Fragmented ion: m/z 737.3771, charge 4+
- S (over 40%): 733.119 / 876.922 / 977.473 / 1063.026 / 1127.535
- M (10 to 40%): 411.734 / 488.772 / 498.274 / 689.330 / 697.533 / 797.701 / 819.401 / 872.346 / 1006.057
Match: RLTGKHETASIDQFSWGVANRGC[+57.0215]SIR - 60%; another sequence or form - 40%
Measured neutral mass: 2945.479 Da
Fragment annotation: b7++ (411.734) | b9-H2O++ (488.772) | precursor-NH3++++ (733.119) | y21+++ (797.701) | y14++ (819.401) | y15++ (876.922) | y19++ (1063.026) | y20++ (1127.535)

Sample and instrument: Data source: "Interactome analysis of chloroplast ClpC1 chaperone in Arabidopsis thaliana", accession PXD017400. In terms of species, the sample is from Arabidopsis thaliana. Experimental condition: material: rosette leaf, StrepTactin affinity eluate. The peptides result from digestion with trypsin. Instrument: Q Exactive.